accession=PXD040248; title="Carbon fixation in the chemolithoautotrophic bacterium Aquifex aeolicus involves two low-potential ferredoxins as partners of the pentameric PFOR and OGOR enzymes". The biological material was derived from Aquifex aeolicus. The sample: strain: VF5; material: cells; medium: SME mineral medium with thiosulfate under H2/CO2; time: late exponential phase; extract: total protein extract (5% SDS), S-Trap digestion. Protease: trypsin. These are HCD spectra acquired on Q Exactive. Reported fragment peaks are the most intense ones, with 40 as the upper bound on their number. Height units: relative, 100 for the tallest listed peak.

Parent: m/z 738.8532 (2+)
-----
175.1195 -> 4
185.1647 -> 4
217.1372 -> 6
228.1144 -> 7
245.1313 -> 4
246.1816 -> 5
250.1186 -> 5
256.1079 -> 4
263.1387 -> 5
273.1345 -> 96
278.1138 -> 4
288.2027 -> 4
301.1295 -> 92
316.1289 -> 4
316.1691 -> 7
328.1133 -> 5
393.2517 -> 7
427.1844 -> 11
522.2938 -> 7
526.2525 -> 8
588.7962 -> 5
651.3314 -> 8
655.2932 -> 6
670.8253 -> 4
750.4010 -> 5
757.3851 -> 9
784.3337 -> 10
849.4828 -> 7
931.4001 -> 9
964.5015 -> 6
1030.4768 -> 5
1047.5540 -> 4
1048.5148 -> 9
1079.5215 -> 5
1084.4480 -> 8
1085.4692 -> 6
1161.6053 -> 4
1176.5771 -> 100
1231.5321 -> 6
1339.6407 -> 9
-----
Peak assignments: 246.1816 [y2], 273.1345 [a2], 301.1295 [b2], 328.1133 [internal PDD], 393.2517 [y3], 427.1844 [internal PDDV], 522.2938 [y4], 526.2525 [internal PDDVV], 588.7962 [y10(2+)], 651.3314 [y5], 655.2932 [internal PDDVVE], 750.4010 [y6], 849.4828 [y7], 964.5015 [y8], 1079.5215 [y9], 1084.4480 [b9], 1176.5771 [y10], 1231.5321 [b10], 1339.6407 [y11]
Top hit: HYPDDVVEEFVK (99%)
Elemental formula: C68H97N15O22
Error: -1.0 ppm
Matched intensity: 77%
Backbone bonds with an ion: 10 of 11
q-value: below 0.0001
Protein match: Oxaloacetate decarboxylase alpha chain (oadA, O67544)
Location: 92-103
Residues the ladder does not order: V11-K12